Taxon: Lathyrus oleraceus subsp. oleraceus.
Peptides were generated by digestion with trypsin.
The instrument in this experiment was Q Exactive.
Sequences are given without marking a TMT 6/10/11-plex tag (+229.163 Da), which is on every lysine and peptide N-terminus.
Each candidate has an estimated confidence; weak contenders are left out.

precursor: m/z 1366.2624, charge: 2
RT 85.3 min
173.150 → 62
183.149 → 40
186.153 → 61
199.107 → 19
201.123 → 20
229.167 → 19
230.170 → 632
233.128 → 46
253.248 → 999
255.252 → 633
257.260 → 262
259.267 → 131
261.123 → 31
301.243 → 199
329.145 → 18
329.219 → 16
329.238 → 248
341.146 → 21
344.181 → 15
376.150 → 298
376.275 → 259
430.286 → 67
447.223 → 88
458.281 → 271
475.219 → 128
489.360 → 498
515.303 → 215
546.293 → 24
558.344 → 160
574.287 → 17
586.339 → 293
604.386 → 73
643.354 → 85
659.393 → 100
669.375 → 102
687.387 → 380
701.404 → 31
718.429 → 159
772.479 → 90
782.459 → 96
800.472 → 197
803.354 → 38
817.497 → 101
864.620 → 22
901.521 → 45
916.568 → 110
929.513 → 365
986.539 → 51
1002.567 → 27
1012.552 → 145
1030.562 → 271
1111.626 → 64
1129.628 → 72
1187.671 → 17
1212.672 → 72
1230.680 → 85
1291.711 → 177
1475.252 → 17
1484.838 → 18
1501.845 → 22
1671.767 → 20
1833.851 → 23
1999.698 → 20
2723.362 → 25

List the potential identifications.
1) VEGATLETVTPIPYDVVNDLK (confidence 99%)

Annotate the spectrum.
376.28 (y1), 489.36 (y2), 604.39 (y3), 718.43 (y4), 817.50 (y5), 916.57 (y6), 1291.71 (y9), 1501.85 (y11), 329.24 (b1), 458.28 (b2), 515.30 (b3), 586.34 (b4), 687.39 (b5), 800.47 (b6), 929.51 (b7), 1030.56 (b8), 1129.63 (b9), 1230.68 (b10), 701.40 (y4-NH3), 669.38 (b5-H2O), 782.46 (b6-H2O), 1012.55 (b8-H2O), 1111.63 (b9-H2O), 1212.67 (b10-H2O), 301.24 (a1), 430.29 (a2), 558.34 (a4), 659.39 (a5), 772.48 (a6), 901.52 (a7), 1002.57 (a8), 199.11 (int TP), 201.12 (int TV), 233.13 (int PY-CO), 261.12 (int PY), 329.15 (int VND), 344.18 (int TLE), 376.15 (int PYD), 475.22 (int PYDV), 574.29 (int PYDVV), 230.17 (intact tag)

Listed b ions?
b1, b2, b3, b4, b5, b6, b7, b8, b9 and b10.